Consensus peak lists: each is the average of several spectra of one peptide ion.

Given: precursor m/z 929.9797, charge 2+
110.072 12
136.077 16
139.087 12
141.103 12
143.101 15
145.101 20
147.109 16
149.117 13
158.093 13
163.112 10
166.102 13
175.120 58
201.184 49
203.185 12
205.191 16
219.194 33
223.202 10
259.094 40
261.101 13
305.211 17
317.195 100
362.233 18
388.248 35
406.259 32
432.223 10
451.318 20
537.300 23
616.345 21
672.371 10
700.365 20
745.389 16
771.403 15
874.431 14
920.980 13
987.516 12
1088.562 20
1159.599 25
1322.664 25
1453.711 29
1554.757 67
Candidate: (itraq8)-TMYATLEEAIDAAR
Assignment confidence: 99%
Modifications: an iTRAQ 8-plex tag on the N-terminus; Molecular formula: C73[13C]7H131N20[15N]O27S; Theoretical neutral mass: 1857.9449 Da; Intensity explained: 57%; Source protein: Acidic protein MsyB (msyB, P25738); Protein positions: 2-15; Residues whose order the peaks leave open: A9-I10
What each peak is: {"136.08": "immonium Y", "158.09": "y1-NH3", "175.12": "y1", "259.09": "int(EE)", "305.21": "intact tag", "317.20": "y3", "406.26": "b1", "432.22": "y4", "537.30": "b2", "616.35": "y6", "672.37": "a3", "700.37": "b3", "745.39": "y7", "771.40": "b4", "874.43": "y8", "920.98": "parent-H2O(2+)", "987.52": "y9", "1088.56": "y10", "1159.60": "y11", "1322.66": "y12", "1453.71": "y13"}

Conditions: The sample derives from Escherichia coli. Note that fragmentation was by HCD.